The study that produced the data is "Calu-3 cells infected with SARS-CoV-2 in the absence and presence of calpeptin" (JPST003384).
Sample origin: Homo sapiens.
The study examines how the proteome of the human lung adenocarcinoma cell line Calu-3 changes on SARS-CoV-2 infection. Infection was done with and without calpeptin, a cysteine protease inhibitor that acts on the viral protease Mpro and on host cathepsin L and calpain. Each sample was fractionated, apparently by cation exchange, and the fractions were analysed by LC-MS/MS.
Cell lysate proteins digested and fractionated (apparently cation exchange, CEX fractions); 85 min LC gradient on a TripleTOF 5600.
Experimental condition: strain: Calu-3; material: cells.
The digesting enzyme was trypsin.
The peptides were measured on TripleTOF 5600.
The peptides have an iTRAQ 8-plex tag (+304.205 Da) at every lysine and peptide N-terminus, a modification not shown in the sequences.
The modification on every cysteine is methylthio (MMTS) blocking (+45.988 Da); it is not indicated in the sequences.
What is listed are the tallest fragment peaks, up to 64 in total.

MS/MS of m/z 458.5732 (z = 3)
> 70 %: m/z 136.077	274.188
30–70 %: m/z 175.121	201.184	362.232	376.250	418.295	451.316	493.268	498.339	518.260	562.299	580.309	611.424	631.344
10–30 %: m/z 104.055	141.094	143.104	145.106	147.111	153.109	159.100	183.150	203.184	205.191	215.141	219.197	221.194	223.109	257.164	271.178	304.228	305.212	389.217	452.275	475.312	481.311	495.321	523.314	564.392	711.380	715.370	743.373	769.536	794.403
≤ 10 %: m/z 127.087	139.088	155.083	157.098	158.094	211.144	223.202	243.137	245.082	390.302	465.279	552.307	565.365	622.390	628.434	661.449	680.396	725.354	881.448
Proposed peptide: GMSYLEDVR, probability 99%
Modified residues: only the fixed ones | Theoretical neutral mass: 1372.6964 Da | Cleavages seen: 8 of 8 | From protein: Receptor tyrosine-protein kinase erbB-2 (ERBB2, P04626) | Species: Homo sapiens | Precursor neutral mass: 1372.698 Da
Fragment matches:
ion	m/z
immonium M	104.055
immonium Y	136.077
y1-NH3	158.094
y1	175.121
int(LE-CO)	215.141
int(LE)	243.137
y2-NH3	257.164
y2	274.188
intact tag	305.212
b1	362.232
y3	389.217
a2	465.279
b2	493.268
y4	518.260
a3	552.307
b3-H2O	562.299
b3	580.309
y5	631.344
b4-H2O	725.354
b4	743.373
y6	794.403
y7	881.448